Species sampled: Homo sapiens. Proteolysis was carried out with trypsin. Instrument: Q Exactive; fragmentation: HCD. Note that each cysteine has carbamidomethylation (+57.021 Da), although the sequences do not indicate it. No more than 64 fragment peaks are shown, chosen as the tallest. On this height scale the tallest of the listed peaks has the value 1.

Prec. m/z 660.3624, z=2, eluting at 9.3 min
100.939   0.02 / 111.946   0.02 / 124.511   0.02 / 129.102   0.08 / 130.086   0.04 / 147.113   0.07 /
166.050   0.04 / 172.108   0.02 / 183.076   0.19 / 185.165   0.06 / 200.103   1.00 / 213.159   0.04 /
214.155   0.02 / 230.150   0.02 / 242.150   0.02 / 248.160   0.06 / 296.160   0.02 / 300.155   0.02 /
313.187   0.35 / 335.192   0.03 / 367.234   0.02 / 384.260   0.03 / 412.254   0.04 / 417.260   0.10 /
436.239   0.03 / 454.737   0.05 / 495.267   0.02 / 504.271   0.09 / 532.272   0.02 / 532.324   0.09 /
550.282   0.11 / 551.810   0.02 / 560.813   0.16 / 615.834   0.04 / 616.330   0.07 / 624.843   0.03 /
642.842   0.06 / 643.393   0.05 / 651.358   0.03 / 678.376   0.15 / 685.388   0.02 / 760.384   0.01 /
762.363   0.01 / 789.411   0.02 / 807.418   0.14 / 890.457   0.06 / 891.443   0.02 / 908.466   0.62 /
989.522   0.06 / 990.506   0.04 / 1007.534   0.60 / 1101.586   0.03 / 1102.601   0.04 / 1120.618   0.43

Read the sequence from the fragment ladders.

The neutral mass calculated from the precursor m/z 660.3624 and charge 2+ is 1318.710 Da.

The y-ion series, read from the C-terminus, with a start of 19.018 (water plus a proton):
y1 147.113: +128.095 = K
y2 248.160: +101.047 = T
y3 335.192: +87.032 = S
y4 436.239: +101.047 = T
y5 550.282: +114.043 = N
y6 678.376: +128.094 = K
y7 807.418: +129.042 = E
y8 908.466: +101.048 = T
y9 1007.534: +99.068 = V
y10 1120.618: +113.084 = L/I
Gap from the last y ion to MH+: 199.10 = a gap that may be A + Q (this step gives no order)

b series, N-terminal end first, starting from the mass of a proton (1.007):
b2 200.103: +199.096 = a gap that may be A + Q (this step gives no order)
b3 313.187: +113.084 = L/I
b4 412.254: +99.067 = V

That gives [gap 199.096]LVTEKNTSTK; these steps do not settle the rest. L is written for L/I.

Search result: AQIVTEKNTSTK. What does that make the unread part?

AQ accounts for the 199.096 gap (calc. 199.096).
The peptide's calculated mass is 1318.709 Da.

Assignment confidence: 0.99
Matched peaks:
m/z 200.103: b2+
m/z 908.466: y8+
m/z 1007.534: y9+
m/z 1120.618: y10+
m/z 313.187: b3+
m/z 183.076: b2-NH3+
m/z 560.813: y10++
m/z 678.376: y6+
m/z 807.418: y7+
m/z 550.282: y5+
m/z 504.271: y9++
m/z 129.102: y1-H2O+
m/z 147.113: y1+
m/z 616.330: y11-NH3++
m/z 248.160: y2+
m/z 890.457: y8-H2O+
m/z 989.522: y9-H2O+
m/z 185.165: int IV-CO
m/z 454.737: y8++
m/z 130.086: y1-NH3+
m/z 1102.601: y10-H2O+
m/z 990.506: y9-NH3+
m/z 412.254: b4+
m/z 213.159: int IV
m/z 615.834: y11-H2O++
m/z 624.843: y11++
m/z 651.358: precursor-H2O++
m/z 335.192: y3+
m/z 436.239: y4+
m/z 384.260: a4+
m/z 891.443: y8-NH3+
m/z 789.411: y7-H2O+
m/z 495.267: y9-H2O++
m/z 532.272: y5-H2O+
m/z 296.160: b3-NH3+
m/z 172.108: a2+
m/z 551.810: y10-H2O++
m/z 230.150: y2-H2O+
m/z 214.155: int QI-CO
m/z 242.150: int QI